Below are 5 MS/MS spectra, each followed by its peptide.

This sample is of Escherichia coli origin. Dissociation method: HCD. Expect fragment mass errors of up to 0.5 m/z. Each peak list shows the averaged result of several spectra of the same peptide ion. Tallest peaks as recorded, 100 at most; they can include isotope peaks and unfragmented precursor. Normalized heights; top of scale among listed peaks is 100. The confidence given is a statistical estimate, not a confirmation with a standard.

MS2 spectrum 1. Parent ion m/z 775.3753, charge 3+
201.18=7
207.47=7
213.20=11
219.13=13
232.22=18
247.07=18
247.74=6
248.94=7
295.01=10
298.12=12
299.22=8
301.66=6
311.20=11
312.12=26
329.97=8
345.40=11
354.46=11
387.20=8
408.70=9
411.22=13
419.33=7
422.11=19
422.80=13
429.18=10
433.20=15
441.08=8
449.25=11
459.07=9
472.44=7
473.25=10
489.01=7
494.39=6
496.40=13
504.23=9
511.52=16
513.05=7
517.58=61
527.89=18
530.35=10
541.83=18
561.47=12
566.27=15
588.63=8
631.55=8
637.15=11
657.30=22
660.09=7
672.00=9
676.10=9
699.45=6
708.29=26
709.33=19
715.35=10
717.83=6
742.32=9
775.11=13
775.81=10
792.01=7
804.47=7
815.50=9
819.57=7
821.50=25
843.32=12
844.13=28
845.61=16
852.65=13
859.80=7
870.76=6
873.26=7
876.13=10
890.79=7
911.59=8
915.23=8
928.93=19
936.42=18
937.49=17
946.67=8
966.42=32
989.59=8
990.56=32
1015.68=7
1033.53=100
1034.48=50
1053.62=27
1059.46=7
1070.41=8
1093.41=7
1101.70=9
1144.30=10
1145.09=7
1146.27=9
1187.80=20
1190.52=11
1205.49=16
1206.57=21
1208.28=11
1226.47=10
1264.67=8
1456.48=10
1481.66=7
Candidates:
- MDVSPDVVFEATPN(deam)LFTLDGR (confident, 99%)
PTMs: deamidation on N14
Matched intensity: 33%
Bonds covered: 13 of 20
From protein: Translocation and assembly module subunit TamB (tamB, P39321)
Annotated peaks:
219.13	a2
232.22	y2
247.07	b2
411.22	y7++
433.20	b4
517.58	y9++
530.35	b5
561.47	y5
708.29	y6
804.47	y7-NH3
821.50	y7
843.32	b8
936.42	y8
946.67	y17++
989.59	b18++
1033.53	y9
1034.48	y9 isotope
1190.52	b11
1205.49	y11
1481.66	y13

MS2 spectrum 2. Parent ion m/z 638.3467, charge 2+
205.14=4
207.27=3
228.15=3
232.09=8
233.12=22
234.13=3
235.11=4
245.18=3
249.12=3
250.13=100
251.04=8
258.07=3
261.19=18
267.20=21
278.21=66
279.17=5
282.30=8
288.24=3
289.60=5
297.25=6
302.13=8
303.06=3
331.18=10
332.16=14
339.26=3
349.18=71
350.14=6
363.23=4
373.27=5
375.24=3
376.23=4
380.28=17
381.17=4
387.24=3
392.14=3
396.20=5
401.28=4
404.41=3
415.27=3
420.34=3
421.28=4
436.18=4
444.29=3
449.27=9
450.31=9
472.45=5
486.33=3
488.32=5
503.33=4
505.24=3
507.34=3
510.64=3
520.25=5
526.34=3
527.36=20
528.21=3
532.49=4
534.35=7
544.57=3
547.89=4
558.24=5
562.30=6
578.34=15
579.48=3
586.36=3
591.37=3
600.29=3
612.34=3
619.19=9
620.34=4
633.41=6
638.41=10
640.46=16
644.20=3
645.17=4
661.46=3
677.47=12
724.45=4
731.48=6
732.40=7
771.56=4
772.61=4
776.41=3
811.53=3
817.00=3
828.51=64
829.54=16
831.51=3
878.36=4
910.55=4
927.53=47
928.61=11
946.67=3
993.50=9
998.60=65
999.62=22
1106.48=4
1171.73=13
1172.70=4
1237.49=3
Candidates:
- NYAVGMLFL(+6)NK (confident, 99%)
PTMs: a heavy SILAC label on L9
Matched intensity: 62%
Bonds covered: 8 of 10
From protein: Glutamate synthase [NADPH] large chain (gltB, P09831)
Annotated peaks:
250.13	a2
261.19	y2
278.21	b2
331.18	b3-H2O
332.16	b3-NH3
349.18	b3
350.14	b3 isotope
363.23	y3-NH3
380.28	y3
381.17	y3 isotope
420.34	a4
488.32	b5-NH3
505.24	b5
527.36	y4
528.21	y4 isotope
619.19	b6-NH3
620.34	b6-NH3 isotope
640.46	y5
732.40	b7-NH3
771.56	y6
828.51	y7
829.54	y7 isotope
878.36	b8-H2O
910.55	y8-NH3
927.53	y8
928.61	y8 isotope
998.60	y9
999.62	y9 isotope

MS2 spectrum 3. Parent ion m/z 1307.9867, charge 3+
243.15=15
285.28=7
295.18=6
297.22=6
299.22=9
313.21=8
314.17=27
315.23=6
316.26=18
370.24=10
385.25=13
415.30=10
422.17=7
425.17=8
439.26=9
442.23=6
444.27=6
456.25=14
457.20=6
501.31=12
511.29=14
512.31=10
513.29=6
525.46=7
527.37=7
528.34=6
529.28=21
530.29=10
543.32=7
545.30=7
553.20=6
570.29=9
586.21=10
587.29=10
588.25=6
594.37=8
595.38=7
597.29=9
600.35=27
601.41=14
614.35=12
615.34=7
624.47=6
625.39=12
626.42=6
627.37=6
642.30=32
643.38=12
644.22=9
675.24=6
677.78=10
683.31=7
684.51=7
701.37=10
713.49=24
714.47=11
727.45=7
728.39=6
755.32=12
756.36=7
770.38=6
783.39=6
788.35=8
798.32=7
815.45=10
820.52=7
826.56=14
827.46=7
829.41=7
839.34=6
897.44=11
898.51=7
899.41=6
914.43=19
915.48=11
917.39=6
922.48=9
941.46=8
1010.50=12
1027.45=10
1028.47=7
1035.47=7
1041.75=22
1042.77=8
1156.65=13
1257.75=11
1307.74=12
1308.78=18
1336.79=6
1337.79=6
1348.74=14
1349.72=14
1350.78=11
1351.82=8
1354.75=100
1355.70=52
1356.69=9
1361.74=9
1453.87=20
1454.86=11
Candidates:
- NQAAAMGGNVIYGISSPSQGML(+6)SSFVPTDSQIIGQVYK (fairly confident, 90%)
PTMs: a heavy SILAC label on L22
Matched intensity: 24%
Bonds covered: 13 of 37
From protein: Uncharacterized protein YjeI (yjeI, P0AF70)
Annotated peaks:
243.15	b2
297.22	b3-NH3
314.17	b3
385.25	b4
439.26	b5-NH3
456.25	b5
570.29	b6-NH3
587.29	b6
594.37	y5
627.37	b7-NH3
683.31	b8-H2O
701.37	b8
798.32	b9-NH3
815.45	b9
820.52	y7
897.44	b10-NH3
898.51	b10-NH3 isotope
914.43	b10
915.48	b10 isotope
1010.50	b11-NH3
1027.45	b11
1028.47	b11 isotope
1035.47	y9
1348.74	y12
1349.72	y12 isotope

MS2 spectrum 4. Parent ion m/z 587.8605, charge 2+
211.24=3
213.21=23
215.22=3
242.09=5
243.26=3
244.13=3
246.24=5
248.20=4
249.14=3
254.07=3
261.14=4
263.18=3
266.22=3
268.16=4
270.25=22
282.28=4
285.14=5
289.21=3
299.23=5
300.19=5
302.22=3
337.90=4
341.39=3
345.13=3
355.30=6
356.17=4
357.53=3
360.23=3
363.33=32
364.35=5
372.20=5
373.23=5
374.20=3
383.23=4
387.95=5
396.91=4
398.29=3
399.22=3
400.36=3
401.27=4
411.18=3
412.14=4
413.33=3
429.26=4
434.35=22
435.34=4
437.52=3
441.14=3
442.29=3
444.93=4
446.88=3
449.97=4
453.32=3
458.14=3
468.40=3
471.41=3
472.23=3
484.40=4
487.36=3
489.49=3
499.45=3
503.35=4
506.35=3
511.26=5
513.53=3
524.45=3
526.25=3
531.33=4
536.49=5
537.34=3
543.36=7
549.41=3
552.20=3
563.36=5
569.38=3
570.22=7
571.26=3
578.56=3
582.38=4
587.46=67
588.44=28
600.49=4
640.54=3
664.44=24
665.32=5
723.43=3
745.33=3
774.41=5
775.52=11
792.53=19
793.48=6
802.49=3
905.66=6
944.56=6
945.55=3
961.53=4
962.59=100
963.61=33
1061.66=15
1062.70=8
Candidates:
- IVGLQTEAPL(+6)K (confident, 99%)
PTMs: a heavy SILAC label on L10
Matched intensity: 49%
Bonds covered: 9 of 10
From protein: Formate acetyltransferase 1 (pflB, P09373)
Annotated peaks:
213.21	b2
266.22	y2
270.25	b3
355.30	a4
363.33	y3
364.35	y3 isotope
383.23	b4
434.35	y4
435.34	y4 isotope
563.36	y5
664.44	y6
665.32	y6 isotope
723.43	b7-H2O
775.52	y7-NH3
792.53	y7
793.48	y7 isotope
905.66	y8
944.56	y9-H2O
962.59	y9
963.61	y9 isotope
1061.66	y10
1062.70	y10 isotope

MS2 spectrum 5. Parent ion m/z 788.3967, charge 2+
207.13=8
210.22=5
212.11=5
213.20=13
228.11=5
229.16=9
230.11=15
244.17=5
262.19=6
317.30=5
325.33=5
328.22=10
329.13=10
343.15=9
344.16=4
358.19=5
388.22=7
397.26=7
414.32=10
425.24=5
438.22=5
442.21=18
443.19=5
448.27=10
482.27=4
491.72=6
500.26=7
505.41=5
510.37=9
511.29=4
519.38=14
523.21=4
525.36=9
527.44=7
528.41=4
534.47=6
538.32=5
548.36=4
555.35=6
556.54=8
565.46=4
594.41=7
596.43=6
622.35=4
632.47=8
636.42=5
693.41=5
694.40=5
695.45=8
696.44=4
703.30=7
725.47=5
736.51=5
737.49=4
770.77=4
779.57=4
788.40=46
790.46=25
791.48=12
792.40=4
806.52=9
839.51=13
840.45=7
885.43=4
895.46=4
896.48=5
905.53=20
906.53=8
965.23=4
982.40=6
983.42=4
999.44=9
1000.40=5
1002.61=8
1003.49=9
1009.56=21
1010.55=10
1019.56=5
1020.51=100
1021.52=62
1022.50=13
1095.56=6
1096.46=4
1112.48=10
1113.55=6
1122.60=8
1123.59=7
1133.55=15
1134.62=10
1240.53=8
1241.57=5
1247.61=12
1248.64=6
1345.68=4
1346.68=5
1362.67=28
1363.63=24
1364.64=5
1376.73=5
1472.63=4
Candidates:
- IVDN(deam)IN(deam)DSALASVSR (confident, 99%)
PTMs: deamidation on N4 and deamidation on N6
Matched intensity: 41%
Bonds covered: 10 of 14
From protein: Fe(2+) transporter FeoB (feoB, P33650)
Annotated peaks:
213.20	b2
244.17	y2-H2O
262.19	y2
328.22	b3
343.15	y3-H2O or y7-H2O++
425.24	b4-H2O
443.19	b4
448.27	y4
519.38	y5
538.32	b5-H2O
632.47	y6
790.46	y8
791.48	y8 isotope
905.53	y9
906.53	y9 isotope
1003.49	y10-NH3
1020.51	y10
1021.52	y10 isotope
1133.55	y11
1134.62	y11 isotope
1345.68	y13-H2O
1346.68	y13-NH3
1363.63	y13
1364.64	y13 isotope